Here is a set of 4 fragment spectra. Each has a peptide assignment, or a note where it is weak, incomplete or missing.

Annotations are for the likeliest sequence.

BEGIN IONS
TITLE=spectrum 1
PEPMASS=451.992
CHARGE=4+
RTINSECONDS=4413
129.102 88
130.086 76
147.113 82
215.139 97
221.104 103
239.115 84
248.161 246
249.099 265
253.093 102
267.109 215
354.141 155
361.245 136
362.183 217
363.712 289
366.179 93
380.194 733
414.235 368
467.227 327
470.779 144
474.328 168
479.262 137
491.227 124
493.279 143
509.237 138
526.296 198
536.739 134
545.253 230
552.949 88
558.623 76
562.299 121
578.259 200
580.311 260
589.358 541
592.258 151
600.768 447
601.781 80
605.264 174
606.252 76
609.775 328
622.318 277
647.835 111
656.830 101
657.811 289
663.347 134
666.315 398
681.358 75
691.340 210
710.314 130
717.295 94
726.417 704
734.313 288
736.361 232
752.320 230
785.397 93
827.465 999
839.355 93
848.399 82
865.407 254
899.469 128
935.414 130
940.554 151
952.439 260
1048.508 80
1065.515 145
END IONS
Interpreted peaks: y1 +K (147.113) | y2 +T (248.161) | y3 +I (361.245) | y4 +I (474.328) | y5 +D (589.358) | y6 +H (726.417) | y6++ (363.712) | y7 +T (827.465) | y7++ (414.235) | y8 +L (940.554) | y8++ (470.779) | b3 +LQ[Deamidated]H (380.194) | b4 +L (493.279) | b5 +E (622.318) | b6 +N (736.361) | b7 +E (865.407) | b11++ (666.315) | y1-H2O (129.102) | y1-NH3 (130.086) | y9-H2O++ (526.296) | y11-H2O++ (647.835) | b3-H2O (362.183) | b11-NH3++ (657.811) | a2 (215.139) | internal TH-H2O (221.104) | internal TH (239.115) | internal HD (253.093) | internal Q[Deamidated]H (267.109) | internal THD (354.141) | internal HDI (366.179) | internal LTHD (467.227) | internal HDII (479.262) | internal Q[Deamidated]HLE (509.237)
Best candidate: LQ[Deamidated]HLENELTHDIITK
Probability correct: 95%
Modified residues: deamidation on Q2; Chemical formula: C79H129N21O27; Backbone bonds with an ion: 12 of 14

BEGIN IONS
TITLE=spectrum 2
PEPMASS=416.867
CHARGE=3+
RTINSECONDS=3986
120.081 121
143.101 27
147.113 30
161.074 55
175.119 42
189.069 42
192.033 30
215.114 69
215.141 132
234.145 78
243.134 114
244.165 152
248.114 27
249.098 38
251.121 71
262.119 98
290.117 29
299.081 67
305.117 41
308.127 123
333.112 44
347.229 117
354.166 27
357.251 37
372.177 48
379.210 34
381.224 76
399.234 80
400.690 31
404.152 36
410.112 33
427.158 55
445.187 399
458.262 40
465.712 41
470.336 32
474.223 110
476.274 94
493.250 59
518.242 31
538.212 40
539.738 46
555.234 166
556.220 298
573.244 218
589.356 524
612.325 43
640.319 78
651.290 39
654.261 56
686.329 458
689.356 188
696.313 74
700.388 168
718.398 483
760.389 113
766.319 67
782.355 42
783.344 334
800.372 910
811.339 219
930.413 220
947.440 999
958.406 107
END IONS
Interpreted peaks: -
Best candidate: no reliable match

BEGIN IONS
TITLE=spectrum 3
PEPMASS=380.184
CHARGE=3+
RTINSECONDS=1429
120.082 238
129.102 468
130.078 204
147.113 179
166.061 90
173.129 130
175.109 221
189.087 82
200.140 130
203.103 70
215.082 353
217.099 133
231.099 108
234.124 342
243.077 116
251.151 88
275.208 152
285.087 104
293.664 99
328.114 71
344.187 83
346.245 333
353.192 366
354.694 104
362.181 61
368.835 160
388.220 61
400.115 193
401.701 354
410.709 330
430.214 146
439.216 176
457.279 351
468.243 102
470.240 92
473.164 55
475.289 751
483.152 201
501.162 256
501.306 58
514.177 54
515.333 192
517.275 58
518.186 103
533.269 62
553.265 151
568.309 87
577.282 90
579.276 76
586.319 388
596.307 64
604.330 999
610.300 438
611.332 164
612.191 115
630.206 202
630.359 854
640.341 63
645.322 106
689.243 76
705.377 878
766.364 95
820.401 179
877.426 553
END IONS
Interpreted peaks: y1 +K (147.113) | y2 +K (275.208) | y3 +A (346.245) | y4 +E (475.289) | y5 +E (604.330) | y6 +T (705.377) | y6++ (353.192) | y7 +D (820.401) | y7++ (410.709) | y8 +G (877.426) | y8++ (439.216) | y1-H2O (129.102) | y4-H2O (457.279) | y5-H2O (586.319) | y5-H2O++ (293.664) | y6-H2O++ (344.187) | y7-H2O++ (401.701) | y8-H2O++ (430.214) | b5-NH3 (518.186) | a2 (234.124) | internal AK (200.140) | internal TE-CO (203.103) | internal TE (231.099) | imm. F (120.082)
Best candidate: NFGDTEEAKK
Probability correct: 99%
Modified residues: none; Chemical formula: C48H75N13O19; Backbone bonds with an ion: 8 of 9

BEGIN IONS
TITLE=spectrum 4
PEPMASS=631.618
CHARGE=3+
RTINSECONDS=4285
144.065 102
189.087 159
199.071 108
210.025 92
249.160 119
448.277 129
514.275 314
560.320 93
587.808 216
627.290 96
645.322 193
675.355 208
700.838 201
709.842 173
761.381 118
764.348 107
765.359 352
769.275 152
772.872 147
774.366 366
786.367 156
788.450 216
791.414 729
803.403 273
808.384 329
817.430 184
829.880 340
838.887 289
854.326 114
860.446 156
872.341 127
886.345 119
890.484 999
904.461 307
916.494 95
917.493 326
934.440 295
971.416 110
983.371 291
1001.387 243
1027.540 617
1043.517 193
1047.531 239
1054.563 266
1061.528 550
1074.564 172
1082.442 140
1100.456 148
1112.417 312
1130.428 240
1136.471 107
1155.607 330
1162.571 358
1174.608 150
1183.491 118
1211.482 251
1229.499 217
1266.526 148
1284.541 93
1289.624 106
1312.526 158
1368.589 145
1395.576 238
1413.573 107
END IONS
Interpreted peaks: y4 (448.277) | y7 +DQ[Deamidated]V (791.414) | y8 +V (890.484) | y9 +H (1027.540) | y9++ (514.275) | y10 +F (1174.608) | y10++ (587.808) | y11++ +D (645.322) | y12++ +E (709.842) | y13++ +E (774.366) | y14++ +E (838.887) | y12-H2O++ (700.838) | y13-H2O++ (765.359) | y14-H2O++ (829.880) | b2-H2O (199.071) | a2 (189.087)
Best candidate: DTEEEDFHVDQ[Deamidated]VTTVK
Probability correct: 95%
Modified residues: deamidation on Q11; Chemical formula: C80H121N19O34; Backbone bonds with an ion: 9 of 15

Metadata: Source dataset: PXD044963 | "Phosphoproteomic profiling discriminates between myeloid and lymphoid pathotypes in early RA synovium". This sample is of Homo sapiens origin. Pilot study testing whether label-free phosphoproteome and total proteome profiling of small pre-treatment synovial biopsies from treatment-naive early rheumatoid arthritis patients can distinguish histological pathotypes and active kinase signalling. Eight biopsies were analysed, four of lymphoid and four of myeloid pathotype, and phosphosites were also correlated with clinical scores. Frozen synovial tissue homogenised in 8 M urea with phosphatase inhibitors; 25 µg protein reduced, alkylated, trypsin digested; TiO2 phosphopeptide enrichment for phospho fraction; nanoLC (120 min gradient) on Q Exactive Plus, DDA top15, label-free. The digest was prepared with trypsin.